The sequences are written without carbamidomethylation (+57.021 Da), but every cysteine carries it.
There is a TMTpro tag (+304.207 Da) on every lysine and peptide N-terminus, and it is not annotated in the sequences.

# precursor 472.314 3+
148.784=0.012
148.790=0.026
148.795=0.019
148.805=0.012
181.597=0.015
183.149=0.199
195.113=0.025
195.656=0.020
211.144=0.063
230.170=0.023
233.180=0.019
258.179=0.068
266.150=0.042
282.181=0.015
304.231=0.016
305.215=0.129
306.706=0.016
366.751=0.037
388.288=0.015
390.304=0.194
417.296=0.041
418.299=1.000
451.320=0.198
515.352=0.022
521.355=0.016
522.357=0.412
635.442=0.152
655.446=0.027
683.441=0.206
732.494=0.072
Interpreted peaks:
183.149	int. PL-CO
195.113	int. PP
211.144	int. PL
266.150	int. PPA
282.181	int. APL
305.215	whole tag
366.751	y4++
390.304	a1
418.299	b1
451.320	y1
515.352	b2
522.357	y2
635.442	y3
655.446	a4
683.441	b4
732.494	y4
Leading candidate: IPPAPLAK (prob. 99%)
Elemental formula: C55[13C]14H117N11[15N]4O15 | Calculated mass: 1413.9205 Da | Intensity explained: 90% | Cleavages seen: 6 of 7 | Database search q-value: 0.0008 | Protein's organism: Mus musculus | Observed mass: 1413.920 Da | Specificity: one end was not made by the enzyme | Order not fixed by the main ion series: P3-A4

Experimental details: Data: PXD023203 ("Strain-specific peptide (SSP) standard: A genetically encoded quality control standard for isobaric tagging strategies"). This one is from Mus musculus. Sample conditions: material: liver; mixed channels: liver from 8 mouse strains (129S1/SvImJ, A/J, C57BL/6J, CAST/EiJ, NOD/ShiLtJ, NZO/HlLtJ, PWK/PhJ, WSB/EiJ). The proteins had been digested by trypsin. Setup: Orbitrap Eclipse, HCD.